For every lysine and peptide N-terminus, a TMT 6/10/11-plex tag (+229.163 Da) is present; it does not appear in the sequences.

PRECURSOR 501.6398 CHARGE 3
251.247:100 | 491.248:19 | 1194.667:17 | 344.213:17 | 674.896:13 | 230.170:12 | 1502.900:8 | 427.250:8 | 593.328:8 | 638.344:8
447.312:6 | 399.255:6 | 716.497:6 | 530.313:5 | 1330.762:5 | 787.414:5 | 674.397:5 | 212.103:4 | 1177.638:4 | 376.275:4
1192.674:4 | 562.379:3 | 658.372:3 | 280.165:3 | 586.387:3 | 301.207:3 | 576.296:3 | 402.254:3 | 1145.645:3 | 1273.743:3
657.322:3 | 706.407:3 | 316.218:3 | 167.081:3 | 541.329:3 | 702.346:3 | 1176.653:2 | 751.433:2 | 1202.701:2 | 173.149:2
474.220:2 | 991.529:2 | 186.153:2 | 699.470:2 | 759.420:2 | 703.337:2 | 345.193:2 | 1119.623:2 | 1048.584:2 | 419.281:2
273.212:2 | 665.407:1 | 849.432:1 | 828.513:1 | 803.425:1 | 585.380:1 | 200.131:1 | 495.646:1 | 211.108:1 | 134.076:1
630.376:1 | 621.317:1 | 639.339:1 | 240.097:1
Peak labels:
mz,ion
376.275,y1 +K
447.312,y2 +A
716.497,y4 +LR
1202.701,y8
301.207,b1 +A
402.254,b2 +T
530.313,b3 +Q
658.372,b4 +Q
787.414,b5 +E
586.387,y3-NH3
699.470,y4-NH3
828.513,y5-NH3
273.212,a1
630.376,a4
759.420,a5
1502.900,prec
230.170,intact tag
Proposed sequence: ATQQELRAK (probable, 90%)
Precursor error: -0.4 ppm | Explained intensity: 20% | Protein: Myosin-11 (MYH11, P35749) | Observed mass: 1501.898 Da | Cleavage: one end was not made by the enzyme

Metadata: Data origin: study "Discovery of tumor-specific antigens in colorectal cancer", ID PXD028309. Organism of origin: Homo sapiens. Conditions of this sample: material: colon tissue (tumor and matched normal adjacent tissue); clinical group: colorectal cancer patient; extract: MHC class I immunoprecipitation (W6/32); tmt channels: normal adjacent tissue (126) and tumor (127N). Proteins were digested with trypsin. The mass spectrometer was Orbitrap Exploris 480.